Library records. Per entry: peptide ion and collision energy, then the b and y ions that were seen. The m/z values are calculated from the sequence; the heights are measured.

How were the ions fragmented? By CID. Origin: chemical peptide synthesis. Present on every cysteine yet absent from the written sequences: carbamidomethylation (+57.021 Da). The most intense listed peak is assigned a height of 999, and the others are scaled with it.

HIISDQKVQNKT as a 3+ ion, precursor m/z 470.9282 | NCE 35
226.14: 81 <b4^2>
248.16: 27 <y2>
251.15: 324 <b2>
295.17: 27 <y5^2>
347.68: 40 <b6^2>
359.22: 54 <y6^2>
362.20: 81 <y3>
364.23: 149 <b3>
411.73: 95 <b7^2>
423.25: 851 <y7^2>
451.27: 54 <b4>
461.26: 297 <b8^2>
480.76: 27 <y8^2>
490.26: 95 <y4>
524.28: 108 <y9^2>
525.29: 67 <b9^2>
566.29: 999 <b5>
580.82: 864 <y10^2>
582.31: 149 <b10^2>
589.33: 243 <y5>
637.36: 324 <y11^2>
646.36: 486 <b11^2>
694.35: 162 <b6>
717.43: 27 <y6>
822.45: 40 <b7>

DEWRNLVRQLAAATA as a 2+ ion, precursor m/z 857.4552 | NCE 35
535.28: 20 <b8^2>
587.26: 20 <b4>
599.31: 20 <b9^2>
642.38: 30 <y12^2>
655.85: 20 <b10^2>
691.37: 40 <b11^2>
701.30: 20 <b5>
726.89: 70 <b12^2>
735.42: 999 <y13^2>
762.41: 30 <b13^2>
799.94: 779 <y14^2>
801.46: 190 <y8>
812.93: 140 <b14^2>
814.38: 90 <b6>
900.53: 20 <y9>
913.45: 30 <b7>
1013.61: 20 <y10>
1069.55: 20 <b8>
1127.65: 50 <y11>

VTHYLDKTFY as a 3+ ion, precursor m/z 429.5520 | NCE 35
182.08: 110 <y1>
307.67: 20 <b5^2>
329.15: 10 <y2>
338.18: 30 <b3>
365.18: 30 <b6^2>
393.71: 10 <y6^2>
475.24: 20 <y7^2>
479.75: 30 <b8^2>
501.25: 10 <b4>
543.77: 160 <y8^2>
553.29: 140 <b9^2>
558.29: 30 <y4>
594.29: 999 <y9^2>
614.33: 10 <b5>
673.32: 120 <y5>
729.36: 20 <b6>
786.40: 20 <y6>
949.47: 20 <y7>

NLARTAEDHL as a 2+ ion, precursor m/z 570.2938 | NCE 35
228.13: 20 <b2>
269.16: 70 <y2>
278.66: 10 <b5^2>
299.17: 10 <b3>
343.16: 20 <y6^2>
384.19: 90 <y3>
421.21: 90 <y7^2>
436.22: 10 <b8^2>
455.27: 110 <b4>
456.73: 50 <y8^2>
504.75: 999 <b9^2>
513.23: 150 <y4>
556.32: 110 <b5>
627.36: 20 <b6>
685.32: 30 <y6>
756.40: 170 <b7>
841.42: 30 <y7>
871.43: 320 <b8>
912.45: 60 <y8>
1008.49: 110 <b9>

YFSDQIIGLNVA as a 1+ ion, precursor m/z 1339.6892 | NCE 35
586.36: 40 <y6>
699.44: 10 <y7>
754.34: 80 <b6>
827.50: 10 <y8>
867.42: 190 <b7>
924.45: 80 <b8>
1037.53: 370 <b9>
1151.57: 130 <b10>
1176.63: 10 <y11>
1250.64: 999 <b11>

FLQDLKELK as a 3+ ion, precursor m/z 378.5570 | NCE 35
259.17: 10 <y4^2>
260.20: 120 <y2>
261.16: 150 <b2>
315.71: 999 <y5^2>
389.24: 30 <y3>
437.74: 809 <b7^2>
493.80: 290 <y8^2>
494.28: 140 <b8^2>
504.25: 250 <b4>
517.33: 20 <y4>

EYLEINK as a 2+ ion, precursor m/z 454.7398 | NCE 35
147.11: 30 <y1>
261.16: 440 <y2>
293.11: 20 <b2>
308.69: 110 <y5^2>
374.24: 999 <y3>
503.28: 719 <y4>
616.37: 190 <y5>